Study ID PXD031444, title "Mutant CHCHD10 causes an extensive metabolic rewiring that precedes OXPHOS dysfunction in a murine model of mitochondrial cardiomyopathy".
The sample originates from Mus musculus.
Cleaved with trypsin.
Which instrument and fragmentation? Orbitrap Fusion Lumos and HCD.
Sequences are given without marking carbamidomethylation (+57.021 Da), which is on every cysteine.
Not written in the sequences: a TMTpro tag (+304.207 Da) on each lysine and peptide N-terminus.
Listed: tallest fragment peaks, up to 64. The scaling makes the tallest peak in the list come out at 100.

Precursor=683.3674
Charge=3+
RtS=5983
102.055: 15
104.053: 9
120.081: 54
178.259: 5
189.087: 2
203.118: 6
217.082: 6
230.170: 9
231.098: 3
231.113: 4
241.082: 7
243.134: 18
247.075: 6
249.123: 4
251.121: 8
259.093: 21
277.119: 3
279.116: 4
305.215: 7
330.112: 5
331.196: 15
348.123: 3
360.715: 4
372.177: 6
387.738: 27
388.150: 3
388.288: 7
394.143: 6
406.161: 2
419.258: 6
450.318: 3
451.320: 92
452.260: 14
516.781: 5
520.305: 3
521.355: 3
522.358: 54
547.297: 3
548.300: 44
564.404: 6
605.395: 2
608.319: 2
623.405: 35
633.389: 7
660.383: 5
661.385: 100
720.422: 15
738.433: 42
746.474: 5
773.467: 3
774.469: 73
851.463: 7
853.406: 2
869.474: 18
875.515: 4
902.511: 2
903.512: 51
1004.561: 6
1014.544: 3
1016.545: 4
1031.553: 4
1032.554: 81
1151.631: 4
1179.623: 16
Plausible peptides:
- NELLEEFMDTAK	confident
Mass error: +0.5 ppm
Cleavages seen: 11 of 11
Protein match: Small ribosomal subunit protein mS39 (Ptcd3, Q14C51)
Organism: Mus musculus
Peak assignments: 451.32 [y1 +K]; 522.36 [y2 +A]; 623.41 [y3 +T]; 738.43 [y4 +D]; 869.47 [y5 +M]; 1016.55 [y6 +F]; 419.26 [b1 +N]; 548.30 [b2 +E]; 661.39 [b3 +L]; 774.47 [b4 +L]; 903.51 [b5 +E]; 1032.55 [b6 +E]; 1179.62 [b7 +F]; 605.40 [y3-18]; 720.42 [y4-18]; 360.72 [y4-18^2]; 851.46 [y5-18]; 1014.54 [b6-18]; 520.31 [a2]; 633.39 [a3]; 746.47 [a4]; 875.52 [a5]; 1004.56 [a6]; 1151.63 [a7]; 189.09 [DT-28 internal]; 217.08 [DT internal]; 231.10 [EE-28 internal]; 241.08 [EE-18 internal]; 243.13 [EL internal]; 247.08 [MD internal]; 249.12 [EF-28 internal]; 251.12 [FM-28 internal]; 259.09 [EE internal]; 277.12 [EF internal]; 279.12 [FM internal]; 330.11 [MDT-18 internal]; 348.12 [MDT internal]; 372.18 [LEE internal]; 388.15 [EEF-18 internal]; 394.14 [FMD internal]; 406.16 [EEF internal]; 102.06 [E immonium]; 104.05 [M immonium]; 120.08 [F immonium]; 305.22 [whole tag]